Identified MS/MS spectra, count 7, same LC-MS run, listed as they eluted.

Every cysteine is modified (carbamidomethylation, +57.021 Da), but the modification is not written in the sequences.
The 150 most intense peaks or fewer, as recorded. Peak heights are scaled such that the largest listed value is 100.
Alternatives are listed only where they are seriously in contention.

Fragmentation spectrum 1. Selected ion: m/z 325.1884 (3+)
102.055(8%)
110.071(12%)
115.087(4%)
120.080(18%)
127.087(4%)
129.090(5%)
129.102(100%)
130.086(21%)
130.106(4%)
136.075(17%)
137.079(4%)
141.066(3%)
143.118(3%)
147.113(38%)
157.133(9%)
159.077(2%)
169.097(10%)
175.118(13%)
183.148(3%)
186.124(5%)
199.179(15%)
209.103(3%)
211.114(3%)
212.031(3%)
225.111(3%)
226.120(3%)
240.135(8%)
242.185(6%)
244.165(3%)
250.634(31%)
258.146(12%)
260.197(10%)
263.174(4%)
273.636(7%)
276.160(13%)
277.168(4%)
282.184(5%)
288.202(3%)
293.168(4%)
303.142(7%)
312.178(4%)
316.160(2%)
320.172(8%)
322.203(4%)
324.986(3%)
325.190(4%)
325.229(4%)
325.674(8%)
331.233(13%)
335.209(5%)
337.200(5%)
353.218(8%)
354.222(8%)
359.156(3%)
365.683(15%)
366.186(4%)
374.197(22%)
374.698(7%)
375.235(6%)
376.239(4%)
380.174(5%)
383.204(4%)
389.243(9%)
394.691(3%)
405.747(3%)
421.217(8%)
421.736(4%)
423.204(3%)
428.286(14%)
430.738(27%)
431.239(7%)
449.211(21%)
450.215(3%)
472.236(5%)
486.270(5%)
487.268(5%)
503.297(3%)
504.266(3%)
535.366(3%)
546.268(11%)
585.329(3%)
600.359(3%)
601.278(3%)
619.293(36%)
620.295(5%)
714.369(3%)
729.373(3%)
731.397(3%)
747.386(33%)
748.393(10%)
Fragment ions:
  147.113 y1 +K
  260.197 y2 +L
  331.233 y3 +A
  428.286 y4 +P
  263.174 y5^2+ +P
  405.747 y7^2+ +RE
  320.172 b2 +YR
  449.211 b3 +E
  225.111 b3^2+
  546.268 b4 +P
  273.636 b4^2+
  714.369 b6 +PA
  129.102 y1-H2O
  130.086 y1-NH3
  242.185 y2-H2O
  303.142 b2-NH3
  421.217 a3
  325.190 p^3+
  282.184 PAL internal
  383.204 REP internal
  102.055 imm. E
  136.075 imm. Y
  130.106 y1-H2O isotope
  137.079 imm. Y isotope
  450.215 b3 isotope
Possible peptides:
#1 YREPPALK	probable, 90%
Probably co-isolated: LIKDDIEK/3 at m/z 325.19, with y3 389.243, y4 504.266, b5 585.329, y5 619.293, y6 747.386

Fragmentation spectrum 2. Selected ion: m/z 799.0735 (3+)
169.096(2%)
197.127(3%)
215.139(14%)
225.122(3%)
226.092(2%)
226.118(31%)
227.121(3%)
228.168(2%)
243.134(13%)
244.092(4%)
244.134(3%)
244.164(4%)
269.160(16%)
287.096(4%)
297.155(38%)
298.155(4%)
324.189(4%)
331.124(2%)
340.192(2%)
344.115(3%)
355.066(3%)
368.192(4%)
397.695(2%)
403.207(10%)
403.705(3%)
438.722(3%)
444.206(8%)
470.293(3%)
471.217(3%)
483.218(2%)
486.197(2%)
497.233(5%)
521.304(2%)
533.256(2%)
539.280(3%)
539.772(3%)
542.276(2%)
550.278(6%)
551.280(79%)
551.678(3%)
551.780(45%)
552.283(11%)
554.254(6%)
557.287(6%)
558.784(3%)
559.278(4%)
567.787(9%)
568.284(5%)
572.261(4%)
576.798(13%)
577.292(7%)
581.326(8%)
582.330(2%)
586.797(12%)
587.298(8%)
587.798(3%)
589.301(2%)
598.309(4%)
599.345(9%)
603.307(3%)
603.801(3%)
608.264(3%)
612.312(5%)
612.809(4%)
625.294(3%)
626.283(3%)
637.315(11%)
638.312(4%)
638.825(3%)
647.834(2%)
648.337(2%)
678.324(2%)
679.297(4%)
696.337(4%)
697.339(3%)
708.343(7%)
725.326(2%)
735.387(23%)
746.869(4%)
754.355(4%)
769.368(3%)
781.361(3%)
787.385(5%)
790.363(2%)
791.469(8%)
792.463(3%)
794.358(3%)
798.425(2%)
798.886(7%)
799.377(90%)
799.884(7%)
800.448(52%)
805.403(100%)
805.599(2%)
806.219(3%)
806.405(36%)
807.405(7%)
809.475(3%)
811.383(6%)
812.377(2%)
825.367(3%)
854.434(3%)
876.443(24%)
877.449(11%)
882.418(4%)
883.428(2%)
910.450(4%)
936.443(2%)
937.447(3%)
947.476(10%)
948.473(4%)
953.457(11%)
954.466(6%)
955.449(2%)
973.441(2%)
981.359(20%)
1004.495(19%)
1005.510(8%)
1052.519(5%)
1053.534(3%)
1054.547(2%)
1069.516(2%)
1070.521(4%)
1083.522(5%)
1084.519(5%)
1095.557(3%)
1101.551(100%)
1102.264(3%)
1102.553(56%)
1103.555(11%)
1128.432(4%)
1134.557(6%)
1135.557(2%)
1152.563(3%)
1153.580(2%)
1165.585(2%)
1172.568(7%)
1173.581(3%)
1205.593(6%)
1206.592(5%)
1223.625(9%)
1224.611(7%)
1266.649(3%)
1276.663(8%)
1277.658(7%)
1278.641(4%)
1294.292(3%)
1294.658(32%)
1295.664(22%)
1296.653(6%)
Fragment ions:
  550.278 y6
  637.315 y7 +S
  708.343 y8 +A
  805.403 y9 +P
  403.207 y9^2+
  876.443 y10 +A
  438.722 y10^2+
  947.476 y11 +A
  1004.495 y12 +G
  1101.551 y13 +P
  551.280 y13^2+
  1172.568 y14 +A
  586.797 y14^2+
  243.134 b2 +EL
  470.293 b4 +VK
  599.345 b5 +E
  809.475 b7 +PL
  1095.557 b10 +GND
  576.798 b11^2+ +G
  1223.625 b12 +A
  612.312 b12^2+
  1294.658 b13 +A
  647.834 b13^2+
  533.256 y6-NH3
  787.385 y9-H2O
  1083.522 y13-H2O
  1084.519 y13-NH3
  542.276 y13-H2O^2+
  225.122 b2-H2O
  324.189 b3-H2O
  581.326 b5-H2O
  340.192 b6-NH3^2+
  791.469 b7-H2O
  539.280 b10-H2O^2+
  539.772 b10-NH3^2+
  1134.557 b11-H2O
  567.787 b11-H2O^2+
  1205.593 b12-H2O
  603.307 b12-H2O^2+
  603.801 b12-NH3^2+
  1276.663 b13-H2O
  638.825 b13-H2O^2+
  215.139 a2
  169.096 AP internal
  226.118 APG internal
  244.092 DGA internal
  287.096 GND internal
  297.155 GAAP internal
  497.233 PLGND internal
  554.254 PLGNDG internal
  227.121 APG internal isotope
  298.155 GAAP internal isotope
  403.705 y9^2+ isotope
  551.780 y13^2+ isotope
  552.283 y13^2+ 2nd isotope
  568.284 b11-H2O^2+ isotope
  582.330 b5-H2O isotope
  587.298 y14^2+ isotope
  587.798 y14^2+ 2nd isotope
  612.809 b12^2+ isotope
  648.337 b13^2+ isotope
  806.405 y9 isotope
  807.405 y9 2nd isotope
  877.449 y10 isotope
  948.473 y11 isotope
  1102.553 y13 isotope
  1103.555 y13 2nd isotope
  1135.557 b11-H2O isotope
  1173.581 y14 isotope
  1206.592 b12-H2O isotope
  1277.658 b13-H2O isotope
  1295.664 b13 isotope
Possible peptides:
#1 ELVKEPLGNDGAAPGAAPASGSTASK	confident, 99%

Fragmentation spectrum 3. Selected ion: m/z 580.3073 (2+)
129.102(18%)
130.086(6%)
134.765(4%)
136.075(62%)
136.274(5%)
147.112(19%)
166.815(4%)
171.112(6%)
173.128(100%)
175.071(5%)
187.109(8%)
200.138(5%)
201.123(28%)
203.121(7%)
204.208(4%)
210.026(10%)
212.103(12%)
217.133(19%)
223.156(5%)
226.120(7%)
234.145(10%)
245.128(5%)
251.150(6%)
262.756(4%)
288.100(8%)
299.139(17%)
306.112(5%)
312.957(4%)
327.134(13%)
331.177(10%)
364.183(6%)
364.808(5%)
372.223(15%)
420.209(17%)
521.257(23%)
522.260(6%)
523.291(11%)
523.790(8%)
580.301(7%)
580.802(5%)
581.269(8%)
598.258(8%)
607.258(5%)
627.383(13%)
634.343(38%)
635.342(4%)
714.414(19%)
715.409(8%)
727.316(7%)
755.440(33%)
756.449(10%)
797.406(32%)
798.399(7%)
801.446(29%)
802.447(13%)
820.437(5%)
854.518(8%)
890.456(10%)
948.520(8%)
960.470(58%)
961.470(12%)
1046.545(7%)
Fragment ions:
  147.112 y1 +K
  627.383 y6
  714.414 y7 +S
  801.446 y8 +S
  948.520 y9 +F
  523.291 y10^2+ +P
  212.103 b3 +GGP
  129.102 y1-H2O
  130.086 y1-NH3
  523.790 y10^2+ isotope
  802.447 y8 isotope
Possible peptides:
#1 GGPFSSPQAALK	probable, 90%
Probably co-isolated: SIYYITGESK/2 at m/z 580.79, with b2 201.123, y2 234.145, y4 420.209, y5 521.257, y6 634.343, y7 797.406, b7 798.399, y8 960.470

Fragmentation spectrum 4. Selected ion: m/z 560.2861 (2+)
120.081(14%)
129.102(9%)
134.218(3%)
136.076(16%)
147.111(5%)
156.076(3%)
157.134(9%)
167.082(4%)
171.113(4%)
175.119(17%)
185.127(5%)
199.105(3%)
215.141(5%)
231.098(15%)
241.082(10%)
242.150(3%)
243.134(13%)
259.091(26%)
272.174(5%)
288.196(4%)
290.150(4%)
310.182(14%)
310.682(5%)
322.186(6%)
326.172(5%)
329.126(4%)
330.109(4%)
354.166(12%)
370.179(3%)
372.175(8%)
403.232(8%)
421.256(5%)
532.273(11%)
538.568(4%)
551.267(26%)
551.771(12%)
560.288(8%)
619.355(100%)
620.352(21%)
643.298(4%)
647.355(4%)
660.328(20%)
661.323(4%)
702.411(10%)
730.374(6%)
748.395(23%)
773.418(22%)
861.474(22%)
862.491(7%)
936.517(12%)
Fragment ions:
  175.119 y1 +R
  322.186 y2 +F
  421.256 y3 +V
  619.355 y5 +PT
  310.182 y5^2+
  748.395 y6 +E
  861.474 y7 +L
  259.091 b2 +EE
  372.175 b3 +L
  730.374 y6-H2O
  241.082 b2-H2O
  354.166 b3-H2O
  231.098 a2
  560.288 p^2+
  171.113 PT-CO internal
  199.105 PT internal
  243.134 EL internal
  120.081 imm. F
  310.682 y5^2+ isotope
  620.352 y5 isotope
Possible peptides:
#1 EELEPTVFR	confident, 99%

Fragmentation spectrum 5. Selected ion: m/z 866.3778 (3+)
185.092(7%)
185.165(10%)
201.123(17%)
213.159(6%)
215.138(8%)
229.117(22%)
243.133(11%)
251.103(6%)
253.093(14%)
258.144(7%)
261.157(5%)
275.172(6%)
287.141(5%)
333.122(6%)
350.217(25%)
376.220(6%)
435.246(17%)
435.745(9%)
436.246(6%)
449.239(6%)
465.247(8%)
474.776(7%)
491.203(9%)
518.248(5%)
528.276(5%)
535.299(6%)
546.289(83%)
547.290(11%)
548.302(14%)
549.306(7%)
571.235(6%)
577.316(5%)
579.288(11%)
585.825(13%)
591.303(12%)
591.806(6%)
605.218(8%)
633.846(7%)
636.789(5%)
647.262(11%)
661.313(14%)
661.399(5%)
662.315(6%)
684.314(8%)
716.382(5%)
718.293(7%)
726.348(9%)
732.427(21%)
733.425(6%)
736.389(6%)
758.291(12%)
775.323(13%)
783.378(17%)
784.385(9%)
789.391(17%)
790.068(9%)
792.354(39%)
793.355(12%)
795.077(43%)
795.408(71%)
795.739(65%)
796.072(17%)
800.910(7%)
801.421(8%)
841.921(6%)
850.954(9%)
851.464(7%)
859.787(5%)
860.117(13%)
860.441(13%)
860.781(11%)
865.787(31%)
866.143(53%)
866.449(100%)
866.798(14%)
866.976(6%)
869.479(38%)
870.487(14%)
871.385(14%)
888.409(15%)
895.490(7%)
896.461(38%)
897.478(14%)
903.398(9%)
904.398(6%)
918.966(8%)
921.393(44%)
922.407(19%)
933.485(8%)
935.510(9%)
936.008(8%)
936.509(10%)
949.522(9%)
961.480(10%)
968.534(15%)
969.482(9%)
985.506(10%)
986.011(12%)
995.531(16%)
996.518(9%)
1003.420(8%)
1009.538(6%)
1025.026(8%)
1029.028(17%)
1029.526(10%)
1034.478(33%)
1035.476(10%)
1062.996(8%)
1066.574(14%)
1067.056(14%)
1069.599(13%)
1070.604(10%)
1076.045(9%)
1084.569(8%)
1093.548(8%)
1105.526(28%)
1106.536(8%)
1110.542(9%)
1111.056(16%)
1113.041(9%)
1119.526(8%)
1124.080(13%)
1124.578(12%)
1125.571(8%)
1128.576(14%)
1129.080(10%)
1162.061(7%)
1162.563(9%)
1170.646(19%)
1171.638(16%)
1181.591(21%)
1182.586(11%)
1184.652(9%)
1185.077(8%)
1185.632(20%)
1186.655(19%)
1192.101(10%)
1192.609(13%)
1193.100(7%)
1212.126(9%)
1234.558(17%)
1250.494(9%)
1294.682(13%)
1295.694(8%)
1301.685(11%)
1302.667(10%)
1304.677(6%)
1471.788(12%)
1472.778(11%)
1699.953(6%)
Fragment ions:
  449.239 y4
  546.289 y5 +P
  661.313 y6 +D
  792.354 y7 +M
  921.393 y8 +E
  1034.478 y9 +L
  1105.526 y10 +A
  1234.558 y11 +E
  333.122 b3 +MSN
  647.262 b5 +WQ
  775.323 b7 +GA
  888.409 b8 +I
  1003.420 b9 +D
  1250.494 b11 +SC
  528.276 y5-H2O
  903.398 y8-H2O
  758.291 b7-NH3
  871.385 b8-NH3
  547.290 y5 isotope
  662.315 y6 isotope
  793.355 y7 isotope
  904.398 y8-H2O isotope
  1035.476 y9 isotope
  1106.536 y10 isotope
Possible peptides:
#1 MSNWQGAIDSCLEALEMDPSNTK	confident, 99%
Probably co-isolated: VIHDNFGIVEGLMTTVHAITATQK/3 at m/z 865.79, with b2 213.159, y2 275.172, b3 350.217, y3 376.220, b4 465.247, y5 548.302, b5 579.288, y7 732.427, b7 783.378, y8 869.479, b8 896.461, b9 995.531, y10 1069.599, b10 1124.578, y11 1170.646, b11 1181.591, b12 1294.682, y12 1301.685, y14 1471.788

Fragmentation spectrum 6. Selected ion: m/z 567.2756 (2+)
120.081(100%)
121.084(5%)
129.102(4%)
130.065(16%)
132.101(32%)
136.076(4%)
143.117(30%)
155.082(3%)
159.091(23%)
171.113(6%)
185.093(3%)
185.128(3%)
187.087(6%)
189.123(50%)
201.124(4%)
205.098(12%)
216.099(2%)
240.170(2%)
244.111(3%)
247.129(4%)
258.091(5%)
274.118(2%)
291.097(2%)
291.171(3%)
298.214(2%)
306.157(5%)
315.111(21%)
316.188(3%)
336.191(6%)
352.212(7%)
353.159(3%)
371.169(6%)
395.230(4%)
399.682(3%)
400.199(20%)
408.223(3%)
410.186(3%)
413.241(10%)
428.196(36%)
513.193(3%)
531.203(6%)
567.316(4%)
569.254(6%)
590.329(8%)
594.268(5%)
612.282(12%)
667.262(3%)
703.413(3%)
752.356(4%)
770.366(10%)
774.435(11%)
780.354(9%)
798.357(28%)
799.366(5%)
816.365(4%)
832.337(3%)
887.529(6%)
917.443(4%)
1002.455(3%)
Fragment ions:
  132.101 y1 +L
  189.123 y2 +G
  336.191 y3 +F
  258.091 b2 +CP
  315.111 b3 +G
  428.196 b4 +I
  612.282 b6 +PS
  798.357 b7 +W
  1002.455 b9 +FG
  171.113 y2-H2O
  410.186 b4-H2O
  594.268 b6-H2O
  780.354 b7-H2O
  400.199 a4
  770.366 a7
  155.082 PG internal
  185.093 PS internal
  205.098 FG internal
  274.118 SW internal
  353.159 PSW-H2O internal
  371.169 PSW internal
  120.081 imm. F
  159.091 imm. W
  121.084 imm. F isotope
  799.366 b7 isotope
Possible peptides:
#1 CPGIPSWFGL	confident, 99%

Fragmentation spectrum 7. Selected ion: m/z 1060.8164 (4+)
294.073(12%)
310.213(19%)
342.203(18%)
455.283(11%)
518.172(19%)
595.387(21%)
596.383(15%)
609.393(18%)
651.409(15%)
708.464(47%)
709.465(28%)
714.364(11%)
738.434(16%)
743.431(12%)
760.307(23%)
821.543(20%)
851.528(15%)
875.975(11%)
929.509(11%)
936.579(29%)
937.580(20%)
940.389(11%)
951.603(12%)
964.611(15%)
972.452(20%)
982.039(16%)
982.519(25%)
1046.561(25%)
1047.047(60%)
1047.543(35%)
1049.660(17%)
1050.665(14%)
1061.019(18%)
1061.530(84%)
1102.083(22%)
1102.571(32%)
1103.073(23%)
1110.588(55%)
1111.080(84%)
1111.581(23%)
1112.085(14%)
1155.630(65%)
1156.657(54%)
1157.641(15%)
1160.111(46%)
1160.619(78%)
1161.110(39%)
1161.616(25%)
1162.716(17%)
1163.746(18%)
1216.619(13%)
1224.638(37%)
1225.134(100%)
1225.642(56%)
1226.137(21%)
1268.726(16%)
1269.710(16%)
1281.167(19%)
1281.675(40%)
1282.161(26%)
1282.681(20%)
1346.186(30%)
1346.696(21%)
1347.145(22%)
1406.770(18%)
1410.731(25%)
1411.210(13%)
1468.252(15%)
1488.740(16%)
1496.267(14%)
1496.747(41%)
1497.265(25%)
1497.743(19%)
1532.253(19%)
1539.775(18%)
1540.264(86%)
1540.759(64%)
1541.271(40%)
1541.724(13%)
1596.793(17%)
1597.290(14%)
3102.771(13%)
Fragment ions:
  743.431 y6
  1155.630 y10
  1268.726 y11 +L
  982.039 y17^2+
  1046.561 y18^2+ +E
  1110.588 y19^2+ +Q
  1160.111 y20^2+ +V
  1224.638 y21^2+ +E
  1281.167 y22^2+ +L
  1496.267 y26^2+
  1539.775 y27^2+ +S
  595.387 b6
  708.464 b7 +I
  821.543 b8 +L
  936.579 b9 +D
  1049.660 b10 +L
  1102.083 y19-NH3^2+
  310.213 PVL internal
  342.203 ILD internal
  651.409 PVLILD internal
  709.465 b7 isotope
  937.580 b9 isotope
  1050.665 b10 isotope
  1111.080 y19^2+ isotope
  1111.581 y19^2+ 2nd isotope
  1112.085 y19^2+ 3rd isotope
  1160.619 y20^2+ isotope
  1161.110 y20^2+ 2nd isotope
  1161.616 y20^2+ 3rd isotope
  1225.134 y21^2+ isotope
  1225.642 y21^2+ 2nd isotope
  1226.137 y21^2+ 3rd isotope
  1281.675 y22^2+ isotope
Possible peptides:
#1 VVSPVLILDLISGDEELEVQEDVTLEHLPESVLQDVIR	probable, 90%

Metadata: The sample is from Cricetulus griseus. Conditions of this sample: strain: CHO-K1 (monoclonal antibody producing); material: cells; medium: SFM-II; treatment: 37 °C (no shift). The protease here was trypsin. Spectra were recorded on Orbitrap Eclipse using HCD fragmentation.